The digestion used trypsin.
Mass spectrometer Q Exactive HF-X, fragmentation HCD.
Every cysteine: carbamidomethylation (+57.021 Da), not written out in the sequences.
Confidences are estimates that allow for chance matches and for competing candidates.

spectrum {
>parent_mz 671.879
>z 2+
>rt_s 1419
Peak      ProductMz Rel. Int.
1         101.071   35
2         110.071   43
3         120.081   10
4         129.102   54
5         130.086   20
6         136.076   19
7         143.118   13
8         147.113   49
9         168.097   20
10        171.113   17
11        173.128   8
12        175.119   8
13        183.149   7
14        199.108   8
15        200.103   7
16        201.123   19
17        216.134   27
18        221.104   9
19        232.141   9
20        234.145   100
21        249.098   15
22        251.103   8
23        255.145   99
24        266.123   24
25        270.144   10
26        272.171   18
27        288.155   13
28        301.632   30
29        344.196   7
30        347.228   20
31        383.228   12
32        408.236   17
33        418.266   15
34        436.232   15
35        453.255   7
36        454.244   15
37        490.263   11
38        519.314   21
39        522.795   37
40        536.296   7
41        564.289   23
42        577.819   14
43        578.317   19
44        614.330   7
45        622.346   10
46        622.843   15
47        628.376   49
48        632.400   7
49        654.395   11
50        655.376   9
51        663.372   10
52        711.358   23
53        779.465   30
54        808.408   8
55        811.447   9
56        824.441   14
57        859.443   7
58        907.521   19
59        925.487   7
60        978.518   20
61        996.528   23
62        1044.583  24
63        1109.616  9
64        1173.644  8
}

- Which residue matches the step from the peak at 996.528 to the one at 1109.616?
  The spacing comes out at 113.088. That corresponds to leucine or isoleucine (L/I), residue mass 113.084.

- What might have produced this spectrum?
  VAQHQFLTAISK (0.99)

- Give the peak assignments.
  234.15 [y(2)], 129.10 [y(1)-H2O], 147.11 [y(1)], 110.07 [imm H], 522.80 [y(9)++], 101.07 [imm Q], 779.47 [y(7)], 216.13 [y(2)-H2O], 266.12 [internal QH], 1044.58 [y(9)], 711.36 [b(6)], 996.53 [b(9)], 564.29 [b(5)], 519.31 [y(5)], 978.52 [b(9)-H2O], 130.09 [y(1)-NH3], 347.23 [y(3)], 578.32 [y(10)-NH3++], 201.12 [internal IS], 907.52 [y(8)], 408.24 [a(4)], 171.11 [b(2)], 454.24 [b(8)-H2O++], 418.27 [y(4)], 436.23 [b(4)], 622.84 [y(11)++ M+1], 824.44 [b(7)], 577.82 [y(10)-H2O++], 143.12 [a(2)], 490.26 [internal QFLT], 622.35 [y(11)++], 120.08 [imm F], 1109.62 [b(10)], 173.13 [internal IS-CO], 632.40 [y(6)], 536.30 [a(5)], 200.10 [internal AQ], 925.49 [b(8)]

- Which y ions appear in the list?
  y1, y2, y3, y4, y5, y6, y7, y8, y9 and y11.

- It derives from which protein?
  MGC84811 protein (pcolce.L, Q66IT1), residues 466 to 477 (shared; other genes: 1).